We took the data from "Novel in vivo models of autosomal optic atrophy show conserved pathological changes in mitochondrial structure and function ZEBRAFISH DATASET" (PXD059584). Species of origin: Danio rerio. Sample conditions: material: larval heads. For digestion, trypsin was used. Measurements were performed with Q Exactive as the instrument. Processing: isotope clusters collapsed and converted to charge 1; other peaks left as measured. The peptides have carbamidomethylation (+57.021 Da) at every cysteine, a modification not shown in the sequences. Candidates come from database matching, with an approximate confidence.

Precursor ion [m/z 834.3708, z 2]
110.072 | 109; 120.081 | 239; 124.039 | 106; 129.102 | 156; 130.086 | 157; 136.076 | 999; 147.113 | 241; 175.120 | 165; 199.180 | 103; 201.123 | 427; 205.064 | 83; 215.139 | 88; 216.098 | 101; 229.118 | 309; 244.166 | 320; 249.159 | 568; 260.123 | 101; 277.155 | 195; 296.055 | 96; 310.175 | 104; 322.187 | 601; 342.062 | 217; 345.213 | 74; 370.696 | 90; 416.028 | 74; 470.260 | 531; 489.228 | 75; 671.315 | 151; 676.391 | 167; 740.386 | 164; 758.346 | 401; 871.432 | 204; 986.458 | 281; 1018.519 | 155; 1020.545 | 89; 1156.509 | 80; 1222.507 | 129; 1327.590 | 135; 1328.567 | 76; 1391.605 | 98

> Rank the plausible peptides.
- YLGNSM[Oxidation]DLSSFDFR 99%

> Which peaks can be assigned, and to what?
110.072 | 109 ?; 120.081 | 239 imm F; 124.039 | 106 ?; 129.102 | 156 ?; 130.086 | 157 ?; 136.076 | 999 imm Y; 147.113 | 241 ?; 175.120 | 165 y1; 199.180 | 103 ?; 201.123 | 427 internal LS; 205.064 | 83 ?; 215.139 | 88 ?; 216.098 | 101 ?; 229.118 | 309 internal DL; 244.166 | 320 ?; 249.159 | 568 a2; 260.123 | 101 ?; 277.155 | 195 b2; 296.055 | 96 ?; 310.175 | 104 ?; 322.187 | 601 y2; 342.062 | 217 ?; 345.213 | 74 ?; 370.696 | 90 ?; 416.028 | 74 ?; 470.260 | 531 ?; 489.228 | 75 ?; 671.315 | 151 y5; 676.391 | 167 ?; 740.386 | 164 ?; 758.346 | 401 y6; 871.432 | 204 y7; 986.458 | 281 y8; 1018.519 | 155 ?; 1020.545 | 89 ?; 1156.509 | 80 ?; 1222.507 | 129 ?; 1327.590 | 135 y12-CH4SO; 1328.567 | 76 ?; 1391.605 | 98 ?

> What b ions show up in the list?
b2.

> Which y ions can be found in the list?
y1, y2, y5, y6, y7 and y8.

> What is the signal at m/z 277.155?
The peak at m/z 277.155 is the ion b2, which here means the first 2 residues (YL), charge 1+.